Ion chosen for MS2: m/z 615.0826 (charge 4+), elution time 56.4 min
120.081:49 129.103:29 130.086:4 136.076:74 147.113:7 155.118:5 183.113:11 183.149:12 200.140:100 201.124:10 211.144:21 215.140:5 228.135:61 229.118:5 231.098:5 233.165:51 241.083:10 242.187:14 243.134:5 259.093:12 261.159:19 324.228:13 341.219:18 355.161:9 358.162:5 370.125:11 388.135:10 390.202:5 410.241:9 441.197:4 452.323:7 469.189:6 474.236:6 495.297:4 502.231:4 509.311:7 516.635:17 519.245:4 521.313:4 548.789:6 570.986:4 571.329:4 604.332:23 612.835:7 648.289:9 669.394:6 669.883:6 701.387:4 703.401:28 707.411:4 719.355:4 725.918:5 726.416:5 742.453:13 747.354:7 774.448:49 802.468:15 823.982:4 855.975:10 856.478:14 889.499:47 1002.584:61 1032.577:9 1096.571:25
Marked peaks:
- 147.113: y1 +K
- 521.313: y4 +M(ox)KV
- 707.411: y6 +SV
- 1096.571: y9 +PYE
- 548.789: y9²⁺
- 612.835: y10²⁺ +K
- 725.918: y12²⁺ +LL
- 774.448: y13²⁺ +P
- 516.635: y13³⁺
- 855.975: y14²⁺ +Y
- 570.986: y14³⁺
- 261.159: b2 +FL
- 390.202: b3 +E
- 519.245: b4 +E
- 648.289: b5 +E
- 747.354: b6 +V
- 129.103: y1-H2O
- 130.086: y1-NH3
- 1032.577: y9-CH4SO
- 604.332: y10-NH3²⁺
- 823.982: y14-CH4SO²⁺
- 233.165: a2
- 719.355: a6
- 324.228: internal-PLL
- 358.162: internal-EEV
- 370.125: internal-EEE-H2O
- 388.135: internal-EEE
- 452.323: internal-PLLK
- 120.081: immonium F
- 136.076: immonium Y
- 726.416: y12²⁺ M+1
- 856.478: y14²⁺ M+1
Sequences that fit:
#1 FLEEEVYPLLKPYESVM(ox)KVK (99%)
PTMs: oxidation on M17
Theoretical neutral mass: 2456.2913 Da
Mass error: +4.1 ppm
Matched intensity: 48%
Backbone bonds with an ion: 12 of 19
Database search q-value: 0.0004
Precursor neutral mass: 2456.301 Da
Order not fixed by the main ion series: F1-L2, P12-E14, S15-V16, M17-V19

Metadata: This one is from Homo sapiens. Protease: trypsin. Precursors were fragmented using HCD; instrument: Q Exactive.